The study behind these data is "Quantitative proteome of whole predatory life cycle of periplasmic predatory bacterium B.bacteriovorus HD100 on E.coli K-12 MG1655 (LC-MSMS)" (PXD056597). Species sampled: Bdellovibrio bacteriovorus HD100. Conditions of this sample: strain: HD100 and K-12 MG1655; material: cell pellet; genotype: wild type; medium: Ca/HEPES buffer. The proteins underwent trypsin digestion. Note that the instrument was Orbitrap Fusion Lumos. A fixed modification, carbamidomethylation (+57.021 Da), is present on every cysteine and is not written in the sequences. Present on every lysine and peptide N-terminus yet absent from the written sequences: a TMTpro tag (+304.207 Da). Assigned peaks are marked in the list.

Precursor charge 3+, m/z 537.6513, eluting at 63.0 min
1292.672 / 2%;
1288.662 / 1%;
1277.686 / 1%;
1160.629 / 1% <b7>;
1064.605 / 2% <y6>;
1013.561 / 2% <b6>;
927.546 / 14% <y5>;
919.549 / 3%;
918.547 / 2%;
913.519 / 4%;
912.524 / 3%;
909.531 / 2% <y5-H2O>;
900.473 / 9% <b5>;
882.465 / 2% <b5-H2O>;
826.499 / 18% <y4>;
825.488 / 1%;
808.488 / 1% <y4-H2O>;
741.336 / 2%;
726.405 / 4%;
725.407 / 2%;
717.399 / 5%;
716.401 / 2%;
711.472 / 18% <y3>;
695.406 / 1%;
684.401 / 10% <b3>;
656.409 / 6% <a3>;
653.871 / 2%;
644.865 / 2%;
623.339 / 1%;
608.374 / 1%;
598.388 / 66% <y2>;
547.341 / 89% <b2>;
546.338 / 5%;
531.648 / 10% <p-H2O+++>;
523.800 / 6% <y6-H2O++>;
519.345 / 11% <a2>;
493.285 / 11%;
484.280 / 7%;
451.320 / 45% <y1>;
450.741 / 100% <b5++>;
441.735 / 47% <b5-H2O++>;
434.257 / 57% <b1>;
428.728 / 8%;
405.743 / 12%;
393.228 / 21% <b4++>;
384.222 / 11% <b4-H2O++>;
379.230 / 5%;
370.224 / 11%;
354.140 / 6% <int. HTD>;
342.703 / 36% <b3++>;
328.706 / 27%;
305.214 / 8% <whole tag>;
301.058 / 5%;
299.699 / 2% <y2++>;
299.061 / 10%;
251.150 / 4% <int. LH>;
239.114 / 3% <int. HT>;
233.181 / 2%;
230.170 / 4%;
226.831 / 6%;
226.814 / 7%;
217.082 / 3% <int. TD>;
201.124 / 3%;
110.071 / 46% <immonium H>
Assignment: ELHTDIFK
Assignment confidence: 0.99
PTMs: only the fixed ones
Elemental formula: C62[13C]14H121N13[15N]4O20
Monoisotopic mass: 1609.9325 Da
Error: -0.3 ppm
Bond coverage: 7 of 7
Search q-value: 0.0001
Protein: histidine kinase (Bd3779, Q6MGY7)
Protein positions: 301-308
Residues whose order the peaks leave open: none